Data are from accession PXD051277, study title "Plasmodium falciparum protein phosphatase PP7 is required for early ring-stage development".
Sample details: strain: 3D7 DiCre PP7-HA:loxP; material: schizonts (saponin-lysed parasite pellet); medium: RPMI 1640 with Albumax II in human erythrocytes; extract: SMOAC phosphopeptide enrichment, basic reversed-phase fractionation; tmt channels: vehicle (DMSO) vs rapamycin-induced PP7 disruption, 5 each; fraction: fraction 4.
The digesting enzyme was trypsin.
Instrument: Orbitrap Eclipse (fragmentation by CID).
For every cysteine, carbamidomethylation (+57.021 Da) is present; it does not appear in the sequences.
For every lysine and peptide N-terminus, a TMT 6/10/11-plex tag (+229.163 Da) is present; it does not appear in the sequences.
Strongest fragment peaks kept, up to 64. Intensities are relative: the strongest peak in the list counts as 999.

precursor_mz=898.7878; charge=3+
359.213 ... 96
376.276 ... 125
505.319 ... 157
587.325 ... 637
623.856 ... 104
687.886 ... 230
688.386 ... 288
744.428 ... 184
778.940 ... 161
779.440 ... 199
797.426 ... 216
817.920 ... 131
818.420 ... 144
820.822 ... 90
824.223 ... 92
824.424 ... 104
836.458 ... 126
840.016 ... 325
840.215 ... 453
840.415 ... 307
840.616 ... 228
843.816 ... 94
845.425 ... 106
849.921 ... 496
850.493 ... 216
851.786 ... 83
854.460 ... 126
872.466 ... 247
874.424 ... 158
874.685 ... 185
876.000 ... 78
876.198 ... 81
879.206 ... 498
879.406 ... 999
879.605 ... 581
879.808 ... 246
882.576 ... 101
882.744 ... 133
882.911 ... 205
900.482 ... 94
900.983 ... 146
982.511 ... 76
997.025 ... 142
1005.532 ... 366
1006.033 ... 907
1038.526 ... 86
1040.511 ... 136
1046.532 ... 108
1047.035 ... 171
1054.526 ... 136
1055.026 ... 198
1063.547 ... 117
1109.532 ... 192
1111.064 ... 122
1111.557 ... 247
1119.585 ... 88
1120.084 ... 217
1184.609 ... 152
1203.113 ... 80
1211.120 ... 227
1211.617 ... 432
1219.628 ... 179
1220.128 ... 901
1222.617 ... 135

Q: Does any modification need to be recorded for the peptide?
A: Yes, specifically phosphorylation on S10.

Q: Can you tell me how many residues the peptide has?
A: A total of 16 residues.

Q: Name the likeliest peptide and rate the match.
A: ELDTSNKQIS[Phospho]NEYEEK [very high, 99%]

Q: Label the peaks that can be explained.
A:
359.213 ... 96 [b1]
376.276 ... 125 [y1]
505.319 ... 157 [y2]
587.325 ... 637 [b3]
623.856 ... 104 [b7²⁺]
687.886 ... 230 [b8²⁺]
688.386 ... 288 [b8²⁺+i]
744.428 ... 184 [b9²⁺]
778.940 ... 161 [b10-H3PO4²⁺]
779.440 ... 199 [b10-H3PO4²⁺+i]
797.426 ... 216 [y4]
817.920 ... 131 [unassigned]
818.420 ... 144 [unassigned]
820.822 ... 90 [unassigned]
824.223 ... 92 [unassigned]
824.424 ... 104 [unassigned]
836.458 ... 126 [unassigned]
840.016 ... 325 [unassigned]
840.215 ... 453 [unassigned]
840.415 ... 307 [unassigned]
840.616 ... 228 [unassigned]
843.816 ... 94 [unassigned]
845.425 ... 106 [unassigned]
849.921 ... 496 [unassigned]
850.493 ... 216 [unassigned]
851.786 ... 83 [unassigned]
854.460 ... 126 [unassigned]
872.466 ... 247 [unassigned]
874.424 ... 158 [unassigned]
874.685 ... 185 [unassigned]
876.000 ... 78 [unassigned]
876.198 ... 81 [unassigned]
879.206 ... 498 [unassigned]
879.406 ... 999 [unassigned]
879.605 ... 581 [unassigned]
879.808 ... 246 [unassigned]
882.576 ... 101 [unassigned]
882.744 ... 133 [unassigned]
882.911 ... 205 [unassigned]
900.482 ... 94 [b12-H3PO4²⁺]
900.983 ... 146 [b12-H3PO4²⁺+i]
982.511 ... 76 [unassigned]
997.025 ... 142 [unassigned]
1005.532 ... 366 [y13-H3PO4²⁺]
1006.033 ... 907 [unassigned]
1038.526 ... 86 [unassigned]
1040.511 ... 136 [y6]
1046.532 ... 108 [b14-H3PO4²⁺]
1047.035 ... 171 [b14-H3PO4²⁺+i]
1054.526 ... 136 [y13²⁺]
1055.026 ... 198 [y13²⁺+i]
1063.547 ... 117 [unassigned]
1109.532 ... 192 [y7-H3PO4]
1111.064 ... 122 [b15-H3PO4²⁺]
1111.557 ... 247 [b15-H3PO4²⁺+i]
1119.585 ... 88 [y15-H3PO4²⁺]
1120.084 ... 217 [y15-H3PO4²⁺+i]
1184.609 ... 152 [unassigned]
1203.113 ... 80 [unassigned]
1211.120 ... 227 [unassigned]
1211.617 ... 432 [unassigned]
1219.628 ... 179 [unassigned]
1220.128 ... 901 [unassigned]
1222.617 ... 135 [y8-H3PO4]

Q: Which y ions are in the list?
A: y1, y2, y4, y6 and y13.